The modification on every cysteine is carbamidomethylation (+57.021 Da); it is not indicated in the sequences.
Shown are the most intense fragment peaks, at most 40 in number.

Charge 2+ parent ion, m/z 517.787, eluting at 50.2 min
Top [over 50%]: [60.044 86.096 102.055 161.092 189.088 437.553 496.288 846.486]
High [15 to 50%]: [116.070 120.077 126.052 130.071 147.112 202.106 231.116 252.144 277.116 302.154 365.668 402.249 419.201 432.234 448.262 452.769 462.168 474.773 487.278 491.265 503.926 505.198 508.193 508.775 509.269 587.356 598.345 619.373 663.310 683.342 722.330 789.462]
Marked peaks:
| m/z | ion |
|---|---|
| 147.11 | y1+ +K |
| 448.26 | y4+ +GML |
| 789.46 | y7+ +GLK[+43.0058] |
| 846.49 | y8+ +G |
| 189.09 | b2+ +ST |
| 60.04 | a1+ |
| 161.09 | a2+ |
| 508.78 | prec-H2O++ |
| 509.27 | prec-NH3++ |
| 302.15 | int. GML |
| 86.10 | imm(L/I) |
Top candidate: STGGLK[+43.0058]GMLK
Est. probability: 0.40
Measured neutral mass: 1033.559 Da

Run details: The biological material was derived from Haloferax mediterranei ATCC 33500. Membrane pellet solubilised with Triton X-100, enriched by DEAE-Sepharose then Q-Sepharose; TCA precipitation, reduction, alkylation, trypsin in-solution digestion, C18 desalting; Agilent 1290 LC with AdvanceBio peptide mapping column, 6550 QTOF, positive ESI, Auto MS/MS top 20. Sample conditions: strain: R-4 (ATCC 33500); material: membrane fraction (detergent micelles); genotype: wild type; treatment: anaerobic with 50 mM nitrate (denitrifying); time: 6 days anaerobic incubation; medium: 20% salt water with 0.5% yeast extract; extract: Triton X-100 solubilised membrane proteins; method: reversed-phase peptide LC, positive ESI QTOF, Auto MS/MS. The proteins were cleaved with trypsin. Fragmentation used: CID.